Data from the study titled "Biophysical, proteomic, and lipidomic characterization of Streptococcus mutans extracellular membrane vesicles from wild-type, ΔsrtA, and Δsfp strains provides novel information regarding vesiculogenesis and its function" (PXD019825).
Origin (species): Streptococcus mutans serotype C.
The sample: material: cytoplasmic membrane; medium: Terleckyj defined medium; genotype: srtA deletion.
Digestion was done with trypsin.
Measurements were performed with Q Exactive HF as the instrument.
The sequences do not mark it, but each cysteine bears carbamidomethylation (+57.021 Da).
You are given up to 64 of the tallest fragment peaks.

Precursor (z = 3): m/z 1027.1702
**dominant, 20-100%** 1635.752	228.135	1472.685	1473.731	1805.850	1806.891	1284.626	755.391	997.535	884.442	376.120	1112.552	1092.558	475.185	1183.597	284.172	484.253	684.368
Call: NLTDGSIVDMEVGIYSTTADIEASIAEHK [90%]
Modifications: none; Elemental formula: C131H211N33O50S; Explained intensity: 47%; Bond coverage: 9 of 28; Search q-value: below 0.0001; Source protein: Cell division protein DivIB (divIB, A0AAX1K0R0); Organism: Streptococcus mutans; Measured neutral mass: 3078.489 Da
Interpreted peaks:
b2: 228.135
y2: 284.172
int(DME): 376.120
int(VDME): 475.185
y4: 484.253
y6: 684.368
y8: 884.442
y9: 997.535
y10: 1112.552
y11: 1183.597
y12: 1284.626